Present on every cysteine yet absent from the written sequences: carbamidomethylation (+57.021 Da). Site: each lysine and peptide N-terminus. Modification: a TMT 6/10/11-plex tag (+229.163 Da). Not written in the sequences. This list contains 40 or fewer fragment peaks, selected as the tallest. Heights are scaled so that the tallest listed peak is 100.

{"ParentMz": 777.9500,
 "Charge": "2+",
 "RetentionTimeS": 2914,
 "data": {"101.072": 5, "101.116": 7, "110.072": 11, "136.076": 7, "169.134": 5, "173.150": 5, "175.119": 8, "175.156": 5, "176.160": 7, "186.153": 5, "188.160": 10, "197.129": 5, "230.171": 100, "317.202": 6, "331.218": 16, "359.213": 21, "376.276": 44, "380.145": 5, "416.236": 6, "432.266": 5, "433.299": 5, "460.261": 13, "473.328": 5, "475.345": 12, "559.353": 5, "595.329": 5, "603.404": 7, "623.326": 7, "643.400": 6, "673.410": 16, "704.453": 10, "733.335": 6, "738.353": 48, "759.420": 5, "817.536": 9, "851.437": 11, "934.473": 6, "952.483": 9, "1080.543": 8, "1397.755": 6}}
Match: ETYDLTQVK
ID confidence: strong, 90%
Modifications: only the fixed ones; Molecular formula: C64[13C]8H117N13[15N]2O22; Theoretical neutral mass: 1553.8707 Da; Explained intensity: 72%; Bonds covered: 8 of 8; Protein match: La ribonucleoprotein 4B (Larp4b, A0ABJ3HP94); Observed mass: 1553.885 Da; Order not shown by the fragments: none
Fragment annotation: 376.276 (y1); 475.345 (y2); 603.404 (y3); 704.453 (y4); 817.536 (y5); 359.213 (b1); 460.261 (b2); 623.326 (b3); 738.353 (b4); 851.437 (b5); 952.483 (b6); 1080.543 (b7); 934.473 (b6-H2O); 331.218 (a1); 432.266 (a2); 595.329 (a3); 380.145 (internal TYD); 101.072 (imm. Q); 136.076 (imm. Y); 230.171 (intact tag)

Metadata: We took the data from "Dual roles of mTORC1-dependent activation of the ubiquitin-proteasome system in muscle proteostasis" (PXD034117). Sample from Mus musculus. The sample: material: skeletal muscle. The proteins had been digested by trypsin. Instrument: Q Exactive HF.